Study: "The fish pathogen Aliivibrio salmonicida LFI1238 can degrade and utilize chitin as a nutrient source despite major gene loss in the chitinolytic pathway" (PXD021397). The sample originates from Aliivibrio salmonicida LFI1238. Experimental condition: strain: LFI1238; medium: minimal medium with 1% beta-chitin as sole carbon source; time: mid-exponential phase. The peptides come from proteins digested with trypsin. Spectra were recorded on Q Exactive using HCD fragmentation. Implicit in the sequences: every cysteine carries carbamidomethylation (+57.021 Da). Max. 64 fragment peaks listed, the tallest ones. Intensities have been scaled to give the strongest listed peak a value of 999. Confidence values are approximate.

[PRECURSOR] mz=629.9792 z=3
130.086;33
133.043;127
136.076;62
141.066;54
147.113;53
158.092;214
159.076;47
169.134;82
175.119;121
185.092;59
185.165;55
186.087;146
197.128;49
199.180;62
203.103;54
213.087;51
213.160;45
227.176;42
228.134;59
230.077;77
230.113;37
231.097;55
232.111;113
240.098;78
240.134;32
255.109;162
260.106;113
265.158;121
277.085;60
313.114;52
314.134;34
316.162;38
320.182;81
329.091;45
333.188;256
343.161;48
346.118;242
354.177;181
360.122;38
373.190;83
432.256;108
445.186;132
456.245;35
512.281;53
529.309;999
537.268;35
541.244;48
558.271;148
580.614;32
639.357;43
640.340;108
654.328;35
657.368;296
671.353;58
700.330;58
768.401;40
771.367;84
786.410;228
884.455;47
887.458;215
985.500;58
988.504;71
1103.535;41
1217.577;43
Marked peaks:
y1 +R: 175.119
y3 +GT: 333.188
y4 +V: 432.256
y5 +P: 529.309
y5^2: 265.158
y6 +Q: 657.368
y7 +E: 786.410
y8 +T: 887.458
y9 +T: 988.504
y10 +D: 1103.535
y11 +N: 1217.577
b2 +NA: 186.087
b3 +C: 346.118
b4 +V: 445.186
b5 +L: 558.271
b6 +L: 671.353
y3-NH3: 316.162
y5-NH3: 512.281
y6-H2O: 639.357
y6-NH3: 640.340
y6-H2O^2: 320.182
y7-H2O: 768.401
b3-NH3: 329.091
b5-NH3: 541.244
b6-NH3: 654.328
a2: 158.092
int GT-H2O: 141.066
int GT: 159.076
int PV-CO: 169.134
int TT-H2O: 185.092
int VL-CO: 185.165
int PV: 197.128
int LL-CO: 199.180
int TT: 203.103
int TE-H2O: 213.087
int VL: 213.160
int LL: 227.176
int LN: 228.134
int ND: 230.077
int TE: 231.097
int CV-CO: 232.111
int CV: 260.106
int LND: 343.161
int CVL: 373.190
int LLND: 456.245
immonium C(cam): 133.043
Candidate peptides:
- NACVLLNDTTEQPVGTR | 0.99
PTMs: only the fixed ones; Mass error: +0.1 ppm; Explained intensity: 82%; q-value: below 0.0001; From protein: Large ribosomal subunit protein uL14 (rplN, B6EPT5); Residues: 82-98; Organism: Aliivibrio salmonicida; Order not shown by the fragments: N1-A2, G15-T16